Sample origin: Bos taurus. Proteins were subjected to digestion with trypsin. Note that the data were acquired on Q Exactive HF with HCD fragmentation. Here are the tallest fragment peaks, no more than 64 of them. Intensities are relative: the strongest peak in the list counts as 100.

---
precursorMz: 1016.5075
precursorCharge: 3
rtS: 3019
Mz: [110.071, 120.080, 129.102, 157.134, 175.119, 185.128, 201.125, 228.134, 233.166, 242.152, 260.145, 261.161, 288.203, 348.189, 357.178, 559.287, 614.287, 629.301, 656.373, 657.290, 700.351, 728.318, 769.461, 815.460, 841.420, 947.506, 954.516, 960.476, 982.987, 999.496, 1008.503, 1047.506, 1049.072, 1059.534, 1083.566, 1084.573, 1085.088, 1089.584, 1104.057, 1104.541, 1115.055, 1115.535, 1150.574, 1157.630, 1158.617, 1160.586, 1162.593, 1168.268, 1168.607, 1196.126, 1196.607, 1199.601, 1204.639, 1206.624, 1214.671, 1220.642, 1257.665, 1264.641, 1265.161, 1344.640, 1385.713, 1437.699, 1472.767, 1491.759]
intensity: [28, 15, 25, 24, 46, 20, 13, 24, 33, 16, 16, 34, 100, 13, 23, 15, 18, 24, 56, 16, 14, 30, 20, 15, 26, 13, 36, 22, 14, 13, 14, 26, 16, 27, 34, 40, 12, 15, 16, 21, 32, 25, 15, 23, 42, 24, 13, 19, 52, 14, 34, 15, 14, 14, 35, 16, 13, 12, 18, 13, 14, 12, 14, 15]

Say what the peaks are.
y_1 = 175.119; y_2 = 288.203; y_6 = 656.373; y_7 = 769.461; y_11 = 1220.642; y_21²⁺ = 1104.057; y_22²⁺ = 1160.586; y_23²⁺ = 1196.126; y_24²⁺ = 1264.641; b_2 = 228.134; b_3 = 357.178; b_5 = 657.290; b_7 = 841.420; b_8 = 954.516; b_9 = 1083.566; b_18²⁺ = 982.987; b_19²⁺ = 1047.506; AIG internal = 242.152; imm(H) = 110.071; b_9+i = 1084.573

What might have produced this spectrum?
VQEYHALLETLGGAEESHENAIGPVDLR 0.99

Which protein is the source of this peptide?
LDL receptor related protein associated protein 1 (LRPAP1, A0A3Q1MD85), residues 193 to 220.

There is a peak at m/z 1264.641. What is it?
The peak at m/z 1264.641 belongs to y_24²⁺, i.e. the last 24 residues (HALLETLGGAEESHENAIGPVDLR), charge 2+.

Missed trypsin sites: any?
None.

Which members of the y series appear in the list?
y1, y2, y6, y7, y11, y21, y22, y23 and y24.